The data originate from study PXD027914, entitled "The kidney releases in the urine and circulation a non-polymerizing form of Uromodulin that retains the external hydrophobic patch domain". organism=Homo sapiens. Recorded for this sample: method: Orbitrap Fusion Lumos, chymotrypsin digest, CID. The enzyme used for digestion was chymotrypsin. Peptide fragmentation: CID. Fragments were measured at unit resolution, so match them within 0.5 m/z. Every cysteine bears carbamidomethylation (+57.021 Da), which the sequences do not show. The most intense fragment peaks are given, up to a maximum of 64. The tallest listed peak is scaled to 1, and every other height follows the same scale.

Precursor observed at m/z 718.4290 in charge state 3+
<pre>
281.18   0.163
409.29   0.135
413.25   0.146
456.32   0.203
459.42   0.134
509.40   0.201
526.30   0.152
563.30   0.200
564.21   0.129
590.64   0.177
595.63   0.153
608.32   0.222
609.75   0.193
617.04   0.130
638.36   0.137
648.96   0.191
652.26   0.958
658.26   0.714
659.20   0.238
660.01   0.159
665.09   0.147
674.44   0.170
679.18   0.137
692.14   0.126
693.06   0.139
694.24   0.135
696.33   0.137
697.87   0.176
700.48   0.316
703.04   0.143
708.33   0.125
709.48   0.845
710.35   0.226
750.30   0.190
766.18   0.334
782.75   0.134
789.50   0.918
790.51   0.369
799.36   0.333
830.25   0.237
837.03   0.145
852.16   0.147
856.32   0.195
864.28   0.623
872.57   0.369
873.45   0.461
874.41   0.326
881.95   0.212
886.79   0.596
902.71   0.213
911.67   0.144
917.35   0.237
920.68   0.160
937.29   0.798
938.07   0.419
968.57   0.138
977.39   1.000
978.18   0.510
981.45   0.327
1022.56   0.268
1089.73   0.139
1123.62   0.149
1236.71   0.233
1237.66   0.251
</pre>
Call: TVLQDVPVRDLKPAIVKVY
Assignment confidence: almost certain
Mods: none
Chemical formula: C100H169N25O27
Bond coverage: 9 of 18
Measured neutral mass: 2152.265 Da
Order taken from the database: T1-V2, Q4-D5, V6-D10, P13-V16
Marked peaks: 977.39: y17^2, 789.50: y7, 937.29: b17^2, 658.26: b18^3, 873.45: b16^2, 790.51: y7 iso1, 799.36: y14^2, 1236.71: b11, 281.18: y2, 920.68: y16^2, 1123.62: b10, 638.36: b6-H2O, 409.29: y3, 459.42: y8^2